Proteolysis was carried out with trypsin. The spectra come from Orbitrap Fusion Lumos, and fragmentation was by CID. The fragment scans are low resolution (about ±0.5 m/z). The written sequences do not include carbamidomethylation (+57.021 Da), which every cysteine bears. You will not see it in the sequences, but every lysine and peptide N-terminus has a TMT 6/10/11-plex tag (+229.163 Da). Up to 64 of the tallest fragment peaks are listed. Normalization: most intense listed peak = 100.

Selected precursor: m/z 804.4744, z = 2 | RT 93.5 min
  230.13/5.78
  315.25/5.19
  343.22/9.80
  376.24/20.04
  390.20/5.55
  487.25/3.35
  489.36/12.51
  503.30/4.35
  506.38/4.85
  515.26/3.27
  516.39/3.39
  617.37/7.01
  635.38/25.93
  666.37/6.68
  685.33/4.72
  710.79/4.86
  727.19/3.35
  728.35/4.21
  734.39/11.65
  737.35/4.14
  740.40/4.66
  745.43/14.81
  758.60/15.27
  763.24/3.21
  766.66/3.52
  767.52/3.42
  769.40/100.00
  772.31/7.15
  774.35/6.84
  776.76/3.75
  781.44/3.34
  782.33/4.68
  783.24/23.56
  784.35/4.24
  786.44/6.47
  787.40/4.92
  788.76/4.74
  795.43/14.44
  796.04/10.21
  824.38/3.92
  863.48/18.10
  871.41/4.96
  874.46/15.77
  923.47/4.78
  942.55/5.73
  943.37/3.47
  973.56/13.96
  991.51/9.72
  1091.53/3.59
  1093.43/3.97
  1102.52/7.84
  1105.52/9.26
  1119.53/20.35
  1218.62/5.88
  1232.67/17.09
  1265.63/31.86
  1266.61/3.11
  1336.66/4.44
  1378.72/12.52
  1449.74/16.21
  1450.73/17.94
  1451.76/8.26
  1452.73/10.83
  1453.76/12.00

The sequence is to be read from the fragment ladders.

The precursor appears at m/z 804.4744 with charge 2+; its neutral mass is 1606.934 Da.

y ions: C-terminus first, starting mass water plus a proton (19.018):
y1 376.24: +357.22 = K(+229.16)
y2 489.36: +113.12 = L/I
y4 745.43: +256.07 = a gap consistent with Q + Q
y5 874.46: +129.03 = E
y6 973.56: +99.10 = V
y8 1265.63: +292.07 = a mass that would fit E + Y
MH+ minus the last y ion: 342.31 = L/I with the terminal +229.16

b ladder from the N-terminus, baseline proton = 1.007:
b1 343.22: +342.21 = L/I with the terminal +229.16
b2 506.38: +163.16 = Y
b3 635.38: +129.00 = E
b4 734.39: +99.01 = V
b5 863.48: +129.09 = E
b6 991.51: +128.03 = Q
b7 1119.53: +128.02 = Q
b8 1232.67: +113.14 = L/I
The whole peptide (MH+ - H2O) lies 357.26 above the last b ion, matching K(+229.16)

The peptide assignment is IYEVEQQIK, for which the calculated mass is 1606.934 Da. The mass differences alone cannot distinguish L from I.

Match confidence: 0.99
Annotated peaks:
1265.63,y8
635.38,b3
1119.53,b7
376.24,y1
863.48,b5
1232.67,b8
874.46,y5
745.43,y4
795.43,p-H2O²⁺
973.56,y6
489.36,y2
734.39,b4
343.22,b1
991.51,b6
315.25,a1
506.38,b2
728.35,y4-NH3
1091.53,a7
487.25,y6²⁺
1266.61,y8 M+1